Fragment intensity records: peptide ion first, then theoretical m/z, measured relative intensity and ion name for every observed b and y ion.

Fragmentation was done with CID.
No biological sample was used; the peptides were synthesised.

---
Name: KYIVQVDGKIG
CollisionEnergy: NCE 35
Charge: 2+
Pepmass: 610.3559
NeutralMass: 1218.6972
peakList:
- [189.123, 4, "y2+"]
- [245.137, 1, "y5++"]
- [292.166, 4, "b2+"]
- [317.218, 2, "y3+"]
- [366.226, 1, "b6++"]
- [374.240, 18, "y4+"]
- [405.250, 11, "b3+"]
- [408.235, 2, "y8++"]
- [452.250, 1, "b8++"]
- [489.267, 8, "y5+"]
- [504.318, 25, "b4+"]
- [516.298, 13, "b9++"]
- [546.308, 2, "y10++"]
- [572.840, 100, "b10++"]
- [588.335, 12, "y6+"]
- [632.377, 9, "b5+"]
- [716.394, 9, "y7+"]
- [731.445, 19, "b6+"]
- [815.462, 15, "y8+"]
- [846.472, 33, "b7+"]
- [903.493, 10, "b8+"]
- [928.546, 11, "y9+"]
- [1031.588, 27, "b9+"]
- [1091.609, 19, "y10+"]

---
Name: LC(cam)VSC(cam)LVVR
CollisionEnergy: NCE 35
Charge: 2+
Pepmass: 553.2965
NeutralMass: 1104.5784
peakList:
- [175.119, 3, "y1+"]
- [274.122, 42, "b2+"]
- [274.187, 42, "y2+"]
- [367.205, 1, "y6++"]
- [373.190, 23, "b3+"]
- [373.256, 23, "y3+"]
- [416.739, 1, "y7++"]
- [460.222, 3, "b4+"]
- [486.340, 5, "y4+"]
- [496.754, 24, "y8++"]
- [620.253, 2, "b5+"]
- [646.370, 12, "y5+"]
- [733.337, 72, "b6+"]
- [733.403, 72, "y6+"]
- [832.406, 100, "b7+"]
- [832.471, 100, "y7+"]
- [931.474, 7, "b8+"]
- [992.502, 2, "y8+"]

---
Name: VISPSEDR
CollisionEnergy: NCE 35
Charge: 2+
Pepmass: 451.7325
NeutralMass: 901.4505
peakList:
- [175.119, 1, "y1+"]
- [213.160, 28, "b2+"]
- [253.614, 1, "y4++"]
- [290.146, 1, "y2+"]
- [300.192, 15, "b3+"]
- [302.140, 2, "y5++"]
- [345.656, 24, "y6++"]
- [397.245, 1, "b4+"]
- [402.198, 1, "y7++"]
- [419.188, 1, "y3+"]
- [484.277, 1, "b5+"]
- [506.221, 1, "y4+"]
- [603.273, 26, "y5+"]
- [613.319, 1, "b6+"]
- [690.305, 100, "y6+"]
- [728.346, 1, "b7+"]
- [803.389, 1, "y7+"]

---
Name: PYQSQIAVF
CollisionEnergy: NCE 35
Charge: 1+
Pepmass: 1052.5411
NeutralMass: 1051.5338
peakList:
- [336.192, 1, "y3+"]
- [389.182, 13, "b3+"]
- [449.276, 1, "y4+"]
- [476.214, 4, "b4+"]
- [577.334, 1, "y5+"]
- [604.273, 14, "b5+"]
- [664.366, 1, "y6+"]
- [717.357, 32, "b6+"]
- [788.394, 38, "b7+"]
- [792.425, 1, "y7+"]
- [887.462, 100, "b8+"]
- [955.488, 1, "y8+"]

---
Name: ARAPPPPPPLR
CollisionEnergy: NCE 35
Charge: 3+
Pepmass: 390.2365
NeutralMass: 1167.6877
peakList:
- [150.095, 1, "b3++"]
- [175.119, 2, "y1+"]
- [193.132, 1, "y3++"]
- [198.621, 6, "b4++"]
- [228.146, 1, "b2+"]
- [241.658, 1, "y4++"]
- [247.148, 34, "b5++"]
- [288.203, 1, "y2+"]
- [290.184, 11, "y5++"]
- [295.674, 100, "b6++"]
- [299.183, 2, "b3+"]
- [338.711, 9, "y6++"]
- [344.200, 57, "b7++"]
- [387.237, 1, "y7++"]
- [396.235, 5, "b4+"]
- [435.763, 1, "y8++"]
- [471.282, 2, "y9++"]
- [482.309, 39, "y4+"]
- [493.288, 5, "b5+"]
- [497.795, 1, "b10++"]
- [549.333, 1, "y10++"]
- [579.361, 54, "y5+"]
- [590.341, 5, "b6+"]
- [676.414, 6, "y6+"]
- [687.394, 1, "b7+"]
- [773.467, 1, "y7+"]
- [784.446, 1, "b8+"]
- [881.499, 1, "b9+"]

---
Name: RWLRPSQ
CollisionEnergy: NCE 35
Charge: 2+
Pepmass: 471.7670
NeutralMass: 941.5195
peakList:
- [147.076, 10, "y1+"]
- [234.108, 12, "y2+"]
- [244.135, 6, "y4++"]
- [300.677, 1, "y5++"]
- [306.690, 31, "b4++"]
- [331.161, 48, "y3+"]
- [343.188, 11, "b2+"]
- [355.216, 7, "b5++"]
- [393.716, 3, "y6++"]
- [398.732, 100, "b6++"]
- [456.272, 31, "b3+"]
- [487.262, 7, "y4+"]
- [600.346, 31, "y5+"]
- [612.373, 24, "b4+"]
- [709.426, 1, "b5+"]
- [786.426, 71, "y6+"]
- [796.458, 6, "b6+"]

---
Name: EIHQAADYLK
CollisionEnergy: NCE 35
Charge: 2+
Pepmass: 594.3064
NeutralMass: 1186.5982
peakList:
- [243.134, 1, "b2+"]
- [260.197, 2, "y2+"]
- [305.166, 1, "y5++"]
- [380.193, 11, "b3+"]
- [404.714, 1, "y7++"]
- [423.260, 24, "y3+"]
- [464.712, 2, "b8++"]
- [473.243, 100, "y8++"]
- [508.251, 8, "b4+"]
- [521.254, 2, "b9++"]
- [529.785, 22, "y9++"]
- [538.287, 7, "y4+"]
- [579.289, 5, "b5+"]
- [609.324, 10, "y5+"]
- [650.326, 3, "b6+"]
- [680.361, 29, "y6+"]
- [765.353, 12, "b7+"]
- [808.420, 30, "y7+"]
- [928.416, 5, "b8+"]
- [945.479, 10, "y8+"]
- [1041.500, 8, "b9+"]
- [1058.563, 1, "y9+"]

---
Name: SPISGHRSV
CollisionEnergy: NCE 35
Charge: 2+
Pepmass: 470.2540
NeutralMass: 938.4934
peakList:
- [185.092, 8, "b2+"]
- [205.118, 9, "y2+"]
- [249.643, 1, "y4++"]
- [278.154, 3, "y5++"]
- [298.176, 17, "b3+"]
- [321.670, 8, "y6++"]
- [361.219, 12, "y3+"]
- [368.198, 11, "b7++"]
- [378.212, 38, "y7++"]
- [385.208, 13, "b4+"]
- [411.714, 60, "b8++"]
- [426.738, 36, "y8++"]
- [442.230, 10, "b5+"]
- [498.278, 14, "y4+"]
- [555.300, 46, "y5+"]
- [579.289, 3, "b6+"]
- [642.332, 100, "y6+"]
- [735.390, 9, "b7+"]
- [755.416, 20, "y7+"]
- [822.422, 5, "b8+"]
- [852.469, 1, "y8+"]

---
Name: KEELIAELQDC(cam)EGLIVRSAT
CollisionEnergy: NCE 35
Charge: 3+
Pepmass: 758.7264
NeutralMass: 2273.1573
peakList:
- [258.145, 1, "b2+"]
- [267.156, 1, "y5++"]
- [278.135, 1, "y3+"]
- [307.181, 1, "b5++"]
- [323.698, 1, "y6++"]
- [342.700, 1, "b6++"]
- [380.240, 1, "y7++"]
- [387.187, 2, "b3+"]
- [407.221, 1, "b7++"]
- [408.751, 1, "y8++"]
- [434.236, 33, "y4+"]
- [473.272, 1, "y9++"]
- [500.271, 7, "b4+"]
- [527.793, 5, "b9++"]
- [533.304, 49, "y5+"]
- [585.306, 8, "b10++"]
- [610.801, 3, "y11++"]
- [613.356, 35, "b5+"]
- [646.388, 38, "y6+"]
- [665.321, 9, "b11++"]
- [674.830, 5, "y12++"]
- [684.393, 22, "b6+"]
- [729.843, 13, "b12++"]
- [731.372, 20, "y13++"]
- [758.353, 4, "b13++"]
- [759.472, 2, "y7+"]
- [795.893, 8, "y14++"]
- [813.435, 32, "b7+"]
- [814.895, 53, "b14++"]
- [816.494, 21, "y8+"]
- [831.412, 16, "y15++"]
- [871.438, 84, "b15++"]
- [887.954, 2, "y16++"]
- [920.972, 74, "b16++"]
- [926.519, 14, "b8+"]
- [944.496, 2, "y17++"]
- [945.536, 7, "y9+"]
- [999.022, 76, "b17++"]
- [1009.017, 1, "y18++"]
- [1042.538, 32, "b18++"]
- [1054.578, 8, "b9+"]
- [1073.538, 2, "y19++"]
- [1078.057, 100, "b19++"]
- [1105.567, 2, "y10+"]
- [1169.605, 5, "b10+"]
- [1220.594, 3, "y11+"]
- [1329.635, 1, "b11+"]
- [1348.653, 1, "y12+"]
- [1458.678, 1, "b12+"]
- [1461.737, 1, "y13+"]
- [1515.700, 1, "b13+"]
- [1590.779, 1, "y14+"]
- [1628.784, 1, "b14+"]
- [1741.868, 1, "b15+"]
- [1840.936, 1, "b16+"]
- [1887.984, 1, "y17+"]

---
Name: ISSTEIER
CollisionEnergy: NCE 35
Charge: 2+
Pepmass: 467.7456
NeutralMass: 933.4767
peakList:
- [175.119, 3, "y1+"]
- [201.123, 28, "b2+"]
- [288.155, 1, "b3+"]
- [304.162, 7, "y2+"]
- [324.172, 1, "y5++"]
- [367.688, 5, "y6++"]
- [389.203, 2, "b4+"]
- [411.204, 2, "y7++"]
- [417.246, 15, "y3+"]
- [518.246, 5, "b5+"]
- [546.288, 11, "y4+"]
- [631.330, 3, "b6+"]
- [647.336, 13, "y5+"]
- [734.368, 100, "y6+"]
- [760.372, 3, "b7+"]
- [821.400, 31, "y7+"]

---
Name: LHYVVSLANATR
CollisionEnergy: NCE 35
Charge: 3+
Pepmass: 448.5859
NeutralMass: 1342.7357
peakList:
- [174.106, 1, "y3++"]
- [175.119, 3, "y1+"]
- [231.127, 9, "y4++"]
- [251.150, 2, "b2+"]
- [266.646, 21, "y5++"]
- [276.167, 20, "y2+"]
- [306.679, 4, "b5++"]
- [323.188, 15, "y6++"]
- [347.204, 26, "y3+"]
- [350.195, 7, "b6++"]
- [366.704, 17, "y7++"]
- [406.737, 47, "b7++"]
- [414.214, 1, "b3+"]
- [416.238, 2, "y8++"]
- [442.255, 4, "b8++"]
- [461.247, 100, "y4+"]
- [465.772, 1, "y9++"]
- [499.277, 24, "b9++"]
- [513.282, 7, "b4+"]
- [532.284, 51, "y5+"]
- [534.795, 16, "b10++"]
- [547.304, 2, "y10++"]
- [585.319, 6, "b11++"]
- [612.350, 17, "b5+"]
- [645.368, 4, "y6+"]
- [699.382, 18, "b6+"]
- [732.400, 4, "y7+"]
- [812.466, 19, "b7+"]
- [831.468, 1, "y8+"]
- [883.504, 6, "b8+"]
- [997.547, 1, "b9+"]

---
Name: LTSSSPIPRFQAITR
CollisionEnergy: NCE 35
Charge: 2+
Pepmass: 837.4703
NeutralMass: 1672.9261
peakList:
- [276.167, 10, "y2+"]
- [302.171, 4, "b3+"]
- [389.203, 12, "b4+"]
- [389.251, 12, "y3+"]
- [446.262, 2, "y7++"]
- [460.288, 21, "y4+"]
- [470.267, 4, "b9++"]
- [476.235, 10, "b5+"]
- [494.788, 37, "y8++"]
- [551.330, 6, "y9++"]
- [573.288, 8, "b6+"]
- [588.346, 19, "y5+"]
- [599.856, 100, "y10++"]
- [607.830, 4, "b11++"]
- [643.349, 50, "b12++"]
- [643.372, 50, "y11++"]
- [686.372, 32, "b7+"]
- [686.888, 32, "y12++"]
- [699.891, 6, "b13++"]
- [730.404, 44, "y13++"]
- [735.415, 70, "y6+"]
- [750.414, 8, "b14++"]
- [780.928, 24, "y14++"]
- [783.425, 13, "b8+"]
- [891.516, 2, "y7+"]
- [939.526, 34, "b9+"]
- [988.569, 24, "y8+"]
- [1086.594, 10, "b10+"]
- [1101.653, 7, "y9+"]
- [1198.705, 15, "y10+"]
- [1214.653, 25, "b11+"]
- [1285.690, 41, "b12+"]
- [1285.738, 41, "y11+"]
- [1372.770, 1, "y12+"]
- [1398.774, 63, "b13+"]
- [1459.802, 1, "y13+"]
- [1499.822, 83, "b14+"]

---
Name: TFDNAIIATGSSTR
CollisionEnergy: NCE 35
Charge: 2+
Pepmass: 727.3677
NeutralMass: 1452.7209
peakList:
- [249.123, 2, "b2+"]
- [276.167, 2, "y2+"]
- [340.172, 1, "y7++"]
- [363.199, 6, "y3+"]
- [364.150, 4, "b3+"]
- [450.231, 11, "y4+"]
- [453.256, 1, "y9++"]
- [478.193, 3, "b4+"]
- [507.252, 40, "y5+"]
- [549.230, 18, "b5+"]
- [603.310, 2, "y12++"]
- [608.300, 43, "y6+"]
- [662.314, 26, "b6+"]
- [676.844, 1, "y13++"]
- [679.337, 76, "y7+"]
- [775.398, 17, "b7+"]
- [792.421, 100, "y8+"]
- [846.436, 11, "b8+"]
- [905.505, 46, "y9+"]
- [947.483, 13, "b9+"]
- [976.542, 7, "y10+"]
- [1004.505, 5, "b10+"]
- [1090.585, 5, "y11+"]
- [1091.537, 7, "b11+"]
- [1178.569, 1, "b12+"]
- [1205.612, 12, "y12+"]
- [1279.616, 1, "b13+"]
- [1352.680, 1, "y13+"]